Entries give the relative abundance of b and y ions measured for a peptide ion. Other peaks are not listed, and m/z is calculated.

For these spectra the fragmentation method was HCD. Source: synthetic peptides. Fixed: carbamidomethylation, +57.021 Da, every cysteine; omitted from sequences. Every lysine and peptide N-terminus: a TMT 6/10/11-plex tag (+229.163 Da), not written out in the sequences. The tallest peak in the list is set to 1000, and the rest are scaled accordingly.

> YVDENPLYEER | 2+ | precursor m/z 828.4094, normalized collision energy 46
(175.119 850) y1+,(304.162 460) y2+,(393.234 720) b1+
(433.204 70) y3+,(492.302 250) b2+,(596.267 80) y4+
(607.329 1000) b3+,(632.296 40) y10++,(736.371 570) b4+
(806.404 150) y6+,(850.414 640) b5+,(920.447 50) y7+
(947.467 40) b6+,(1049.490 80) y8+

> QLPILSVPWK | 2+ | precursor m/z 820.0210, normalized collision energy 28
(358.229 510) b1+,(376.276 200) y1+,(471.313 710) b2+
(562.355 30) y2+,(568.366 30) b3+,(641.410 20) y9++
(659.408 1000) y3+,(681.450 120) b4+,(758.476 110) y4+
(794.534 150) b5+,(845.508 180) y5+,(881.566 170) b6+
(958.592 110) y6+,(980.634 240) b7+,(1071.676 30) y7+
(1168.729 560) y8+,(1263.766 30) b9+,(1281.813 110) y9+

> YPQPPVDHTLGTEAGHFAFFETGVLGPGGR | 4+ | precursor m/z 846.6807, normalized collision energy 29
(175.119 125) y1+,(386.215 125) y4+,(393.234 250) b1+
(443.236 562) y5+,(556.320 375) y6+,(582.306 375) b8++
(618.345 625) b3+,(632.830 375) b9++,(643.993 688) b16+++
(655.389 125) y7+,(689.372 125) b10++,(693.016 562) b17+++
(712.410 438) y8+,(715.398 125) b4+,(716.695 1000) b18+++
(765.718 438) b19+++,(768.406 62) b12++,(813.458 625) y9+
(814.741 125) b20+++,(832.928 188) b13++,(857.755 250) b21+++
(858.091 375) y25+++,(868.446 250) b14++,(891.438 125) b22+++
(896.957 625) b15++,(911.519 188) b6+,(922.793 125) y27+++
(942.500 625) y10+,(965.486 125) b16++,(1003.990 188) y20++
(1026.546 312) b7+,(1060.532 250) y21++,(1089.569 625) y11+
(1111.055 188) y22++,(1236.637 688) y12+,(1307.674 500) y13+
(1454.743 250) y14+

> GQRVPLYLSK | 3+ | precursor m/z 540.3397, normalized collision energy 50
(286.179 814) b3++,(287.192 604) b1+,(335.714 47) b4++
(376.276 535) y1+,(384.240 186) b5++,(415.250 860) b2+
(440.782 186) b6++,(463.308 1000) y2+,(522.314 93) b7++
(571.351 279) b3+,(576.392 488) y3+,(670.420 47) b4+
(739.455 279) y4+,(767.473 23) b5+,(880.557 116) b6+
(949.592 93) y6+,(1043.620 70) b7+

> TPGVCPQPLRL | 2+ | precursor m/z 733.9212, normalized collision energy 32
(288.203 20) y2+,(331.218 1000) b1+,(442.245 10) y7++
(485.292 30) b3+,(498.340 60) y4+,(568.816 220) y10++
(584.361 110) b4+,(668.374 190) b10++,(723.451 130) y6+
(744.391 170) b5+,(883.482 80) y7+,(969.503 120) b7+
(982.550 10) y8+,(1039.572 30) y9+,(1136.625 620) y10+
(1179.639 20) b9+

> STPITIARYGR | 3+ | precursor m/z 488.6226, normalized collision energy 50
(175.119 250) y1+,(232.140 60) y2+,(276.156 20) y4++
(317.202 340) b1+,(395.204 110) y3+,(418.250 1000) b2+
(418.741 10) y7++,(515.303 10) b3+,(523.809 30) y9++
(622.342 10) y5+,(628.387 80) b4+,(729.434 20) b5+
(836.474 10) y7+